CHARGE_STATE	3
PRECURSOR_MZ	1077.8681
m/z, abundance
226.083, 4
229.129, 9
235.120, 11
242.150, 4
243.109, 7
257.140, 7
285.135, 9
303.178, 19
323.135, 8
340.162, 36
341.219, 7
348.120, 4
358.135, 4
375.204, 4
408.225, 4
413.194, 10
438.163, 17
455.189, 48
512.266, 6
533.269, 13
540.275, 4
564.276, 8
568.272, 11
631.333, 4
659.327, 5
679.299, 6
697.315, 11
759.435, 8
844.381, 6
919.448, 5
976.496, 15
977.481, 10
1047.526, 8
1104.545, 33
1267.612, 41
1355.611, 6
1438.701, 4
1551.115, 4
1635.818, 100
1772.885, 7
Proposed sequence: AGLPNQDLEFVQFHPTGIYGAGC(+57.02)LITEGAR [90%]
PTMs: carbamidomethylation on C23; Chemical formula: C144H219N39O44S; Error: +0.2 ppm; Share of listed intensity explained: 83%; Cleavages seen: 10 of 29; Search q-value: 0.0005; Source protein: Succinate dehydrogenase [ubiquinone] flavoprotein subunit, mitochondrial (SMACR_01605, A0A8S9A099); Protein positions: 284-313; Neutral mass: 3230.582 Da
Matched peaks:
229.129 y2-NH3
235.120 HP internal
242.150 b3
243.109 NQ internal
257.140 FH-CO internal
285.135 FH internal
303.178 y3
340.162 PNQ internal
358.135 NQD internal
375.204 FVQ internal
413.194 QFH internal
455.189 PNQD internal
512.266 VQFH internal
533.269 y5
564.276 b6-NH3
568.272 PNQDL internal
679.299 b7-NH3
697.315 PNQDLE internal
759.435 y7
976.496 y9
1047.526 y10
1104.545 y11
1267.612 y12
1438.701 y26-NH3++
1635.818 y16
1772.885 y17

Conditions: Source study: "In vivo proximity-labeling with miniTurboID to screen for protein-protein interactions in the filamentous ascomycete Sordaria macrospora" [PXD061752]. Taxon: Sordaria macrospora. Proximity labeling (BioID) with a smaller miniTurboID biotin ligase was tested in the filamentous fungus Sordaria macrospora, using the STRIPAK interactor SCI1 as bait. Strains expressing SCI1-TurboID, SCI1-miniTurboID (complementing a sci1 deletion) or free TurboID (control) were grown in three biological replicates, and biotinylated proteins were enriched and identified by label-free LC-MS. Mycelium grown 3 days in BMM, biotin pulse; lysis, Strep-Tactin affinity capture of biotinylated proteins, SDS-PAGE, in-gel trypsin digestion, C18 StageTips; nanoLC C18 on Q Exactive HF, data-dependent top10 HCD; MaxQuant LFQ. Conditions of this sample: material: mycelium, biotin affinity-enriched proteins; medium: Biomalt maize medium. The proteins were cleaved with trypsin. The peptides were measured on Q Exactive HF. The software merged each recognised isotope cluster into one peak at charge 1.